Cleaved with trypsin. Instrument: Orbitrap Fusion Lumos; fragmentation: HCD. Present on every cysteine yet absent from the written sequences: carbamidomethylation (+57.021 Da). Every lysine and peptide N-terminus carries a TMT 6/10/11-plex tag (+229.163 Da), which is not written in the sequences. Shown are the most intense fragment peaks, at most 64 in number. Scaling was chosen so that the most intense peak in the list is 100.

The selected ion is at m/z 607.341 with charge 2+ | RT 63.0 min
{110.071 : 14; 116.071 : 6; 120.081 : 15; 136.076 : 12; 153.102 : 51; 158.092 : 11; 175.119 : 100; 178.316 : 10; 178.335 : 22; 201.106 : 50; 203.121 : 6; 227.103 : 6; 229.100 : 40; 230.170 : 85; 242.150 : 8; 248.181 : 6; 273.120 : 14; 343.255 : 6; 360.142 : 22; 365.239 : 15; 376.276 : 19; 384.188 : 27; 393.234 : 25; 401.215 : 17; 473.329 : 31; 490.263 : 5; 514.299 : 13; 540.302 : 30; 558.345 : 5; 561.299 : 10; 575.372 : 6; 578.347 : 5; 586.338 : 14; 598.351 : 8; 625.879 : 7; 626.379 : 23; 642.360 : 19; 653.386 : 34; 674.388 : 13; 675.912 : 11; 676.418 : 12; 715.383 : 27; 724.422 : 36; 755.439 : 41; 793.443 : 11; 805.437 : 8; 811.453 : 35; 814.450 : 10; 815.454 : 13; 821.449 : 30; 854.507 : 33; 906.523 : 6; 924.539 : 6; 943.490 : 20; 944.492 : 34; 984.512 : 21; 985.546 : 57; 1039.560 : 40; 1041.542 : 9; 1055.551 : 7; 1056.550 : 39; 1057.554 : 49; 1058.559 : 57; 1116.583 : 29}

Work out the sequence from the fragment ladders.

The precursor's neutral mass is 1212.667 Da, given m/z 607.341 and charge 2+.

The y series goes from the C-terminus, and its starting value is water plus a proton (19.018):
y1 175.119: +156.101 = R
y? 490.263: +315.144 = residues left unassigned
y? 561.299: +71.036 = A
y? 674.388: +113.089 = L/I
y? 821.449: +147.061 = F
Remaining mass between the last y ion and MH+: 392.23 = Y with the terminal +229.16

b ions, from the N-terminus, starting at a proton (1.007):
b1 393.234: +392.227 = Y with the terminal +229.16
b2 540.302: +147.068 = F
b3 653.386: +113.084 = L/I
b4 724.422: +71.036 = A
b5 811.453: +87.031 = S
b6 924.539: +113.086 = L/I
b7 1039.560: +115.021 = D
Taking water and the last b ion from MH+ leaves 156.10 = R

The matched sequence, YFLASLDR, has a theoretical mass of 1212.671 Da. The steps do not tell L from I, so the letters chosen there are not shown by the ladders.

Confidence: near certain, 99%
Ions assigned: {"F immonium": 120.08, "Y immonium": 136.08, "y1-NH3": 158.09, "y1": 175.12, "intact tag": 230.17, "y2-NH3": 273.12, "a1": 365.24, "b1": 393.23, "y4": 490.26, "b2": 540.30, "y5": 561.30, "b3": 653.39, "y6": 674.39, "b4": 724.42, "b5-H2O": 793.44, "b5": 811.45, "y7": 821.45, "b6-H2O": 906.52, "b6": 924.54, "b7": 1039.56}